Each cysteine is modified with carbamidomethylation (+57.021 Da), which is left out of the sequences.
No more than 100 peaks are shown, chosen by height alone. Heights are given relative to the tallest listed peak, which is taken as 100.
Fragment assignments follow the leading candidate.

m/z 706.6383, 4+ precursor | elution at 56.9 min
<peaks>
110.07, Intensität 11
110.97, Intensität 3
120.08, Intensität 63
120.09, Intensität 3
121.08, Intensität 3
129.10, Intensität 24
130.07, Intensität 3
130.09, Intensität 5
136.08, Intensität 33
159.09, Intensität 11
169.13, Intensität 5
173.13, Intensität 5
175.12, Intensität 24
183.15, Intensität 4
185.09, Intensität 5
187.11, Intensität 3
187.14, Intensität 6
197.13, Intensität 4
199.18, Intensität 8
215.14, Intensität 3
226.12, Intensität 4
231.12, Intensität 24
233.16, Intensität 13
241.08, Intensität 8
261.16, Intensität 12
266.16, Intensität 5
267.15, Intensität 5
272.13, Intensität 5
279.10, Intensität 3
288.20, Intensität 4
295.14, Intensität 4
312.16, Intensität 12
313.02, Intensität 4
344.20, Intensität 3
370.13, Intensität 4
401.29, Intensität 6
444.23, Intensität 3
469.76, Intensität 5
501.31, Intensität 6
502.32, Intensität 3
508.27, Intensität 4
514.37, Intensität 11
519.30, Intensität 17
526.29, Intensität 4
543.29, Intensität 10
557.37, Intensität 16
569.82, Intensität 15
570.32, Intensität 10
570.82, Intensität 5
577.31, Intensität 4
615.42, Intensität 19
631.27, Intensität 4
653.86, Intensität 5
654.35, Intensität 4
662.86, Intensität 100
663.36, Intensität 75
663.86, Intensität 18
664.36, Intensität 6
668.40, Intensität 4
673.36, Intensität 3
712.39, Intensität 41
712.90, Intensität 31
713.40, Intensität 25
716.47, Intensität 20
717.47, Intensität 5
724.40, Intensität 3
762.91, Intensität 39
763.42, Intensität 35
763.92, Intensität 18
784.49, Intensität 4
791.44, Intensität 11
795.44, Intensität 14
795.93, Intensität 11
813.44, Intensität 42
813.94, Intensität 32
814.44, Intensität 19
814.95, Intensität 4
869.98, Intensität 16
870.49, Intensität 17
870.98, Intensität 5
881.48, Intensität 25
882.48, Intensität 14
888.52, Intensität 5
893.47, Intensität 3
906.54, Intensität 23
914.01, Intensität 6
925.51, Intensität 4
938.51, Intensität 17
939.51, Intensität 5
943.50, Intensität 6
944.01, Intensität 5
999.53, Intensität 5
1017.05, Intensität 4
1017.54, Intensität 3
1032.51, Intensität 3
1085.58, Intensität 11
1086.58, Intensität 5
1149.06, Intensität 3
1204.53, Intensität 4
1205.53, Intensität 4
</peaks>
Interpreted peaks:
y11++ 662.86
y11++ isotope 663.36
F immonium 120.08
y14++ 813.44
y12++ 712.39
y13++ 762.91
y13++ isotope 763.42
y14++ isotope 813.94
y12++ isotope 712.90
y12++ 2nd isotope 713.40
y8 881.48
y1 175.12
y14++ 2nd isotope 814.44
y13++ 2nd isotope 763.92
y11++ 2nd isotope 663.86
b8 938.51
y9++ 519.30
y15++ isotope 870.49
y15++ 869.98
y10++ 569.82
y8 isotope 882.48
int. LF-CO 233.16
int. PVD 312.16
int. LF 261.16
H immonium 110.07
b9 1085.58
W immonium 159.09
b7 791.44
b9++ 543.29
y10++ isotope 570.32
y11++ 3rd isotope 664.36
y16++ 943.50
y4 501.31
int. TL-CO 187.14
int. PV-CO 169.13
y11-H2O++ 653.86
b2 266.16
b8++ 469.76
y16++ isotope 944.01
y2-NH3 272.13
int. FF-CO 267.15
y10++ 2nd isotope 570.82
b9 isotope 1086.58
b8 isotope 939.51
y11-NH3++ 654.35
int. PV 197.13
int. FF 295.14
b5 577.31
y17++ 1017.05
y14++ 3rd isotope 814.95
int. PVDTLF 673.36
y17++ isotope 1017.54
int. TL 215.14
F immonium isotope 121.08
int. WTR 444.23
Assignment: KHPVDTLFFLTTVWTRPGPEVLNR
Est. probability: 99%
Calculated mass: 2822.5232 Da | Error: +0.3 ppm | Share of listed intensity explained: 72% | Backbone bonds with an ion: 14 of 23 | Protein match: Chondroitin sulfate glucuronyltransferase (CHPF2, Q9P2E5) | Protein positions: 583-606 | Species: Homo sapiens | Observed mass: 2822.524 Da | Order not fixed by the main ion series: K1-H2, P3-D5, T6-L7, P17-E20, V21-N23

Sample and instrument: Sample organism: Homo sapiens. Digestion protease: trypsin. MS/MS fragmentation: HCD.